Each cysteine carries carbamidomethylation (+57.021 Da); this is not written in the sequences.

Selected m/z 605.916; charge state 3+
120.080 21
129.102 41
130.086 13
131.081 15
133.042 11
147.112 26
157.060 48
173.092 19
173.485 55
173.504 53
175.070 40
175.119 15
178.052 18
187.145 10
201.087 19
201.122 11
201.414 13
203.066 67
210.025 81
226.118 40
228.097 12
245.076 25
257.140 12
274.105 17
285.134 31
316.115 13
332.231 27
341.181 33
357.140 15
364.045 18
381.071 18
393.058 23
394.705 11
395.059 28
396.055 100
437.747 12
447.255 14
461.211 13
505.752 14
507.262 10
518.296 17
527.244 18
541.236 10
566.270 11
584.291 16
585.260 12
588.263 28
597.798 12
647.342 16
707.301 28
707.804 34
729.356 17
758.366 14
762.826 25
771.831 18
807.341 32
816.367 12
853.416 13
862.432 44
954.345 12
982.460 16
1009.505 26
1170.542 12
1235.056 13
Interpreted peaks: {"y1": 147.112, "y3": 332.231, "y4": 447.255, "y5": 518.296, "y6": 647.342, "y8": 862.432, "y9": 1009.505, "y10²⁺": 585.260, "y12²⁺": 707.301, "y13²⁺": 771.831, "y14²⁺": 807.341, "b2": 203.066, "b3": 274.105, "y1-H2O": 129.102, "y1-NH3": 130.086, "y7-NH3": 758.366, "y13-H2O²⁺": 762.826, "a2": 175.070, "int(DAE)": 316.115, "imm(F)": 120.080, "imm(C(cam))": 133.042, "y12²⁺ M+1": 707.804}
Suggested sequence: SDAEDECFSQEADGKK
Probability: 99%
PTMs: only the fixed ones
Formula: C72H110N20O33S
Monoisotopic mass: 1814.7265 Da
Explained intensity: 37%
Cleavages seen: 11 of 15
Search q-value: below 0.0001
From protein: Phosphatidylinositol 4-kinase alpha (Pi4ka, E9Q3L2)
Neutral mass: 1814.726 Da

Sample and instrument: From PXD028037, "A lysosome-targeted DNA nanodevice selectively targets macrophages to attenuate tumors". The material is from Mus musculus. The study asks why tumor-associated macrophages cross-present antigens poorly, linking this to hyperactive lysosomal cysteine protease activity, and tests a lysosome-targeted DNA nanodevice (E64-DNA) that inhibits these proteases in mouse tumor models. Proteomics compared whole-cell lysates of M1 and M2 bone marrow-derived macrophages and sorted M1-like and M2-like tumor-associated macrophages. Cells lysed in 4% sodium deoxycholate, reduced with DTT, alkylated with iodoacetamide, trypsin digested overnight, SDC removed by TFA precipitation, desalted on Oasis HLB µElution plate; LC-MS/MS on Orbitrap Fusion Lumos. The proteins had been digested by trypsin. Data were collected with HCD fragmentation on Orbitrap Fusion Lumos.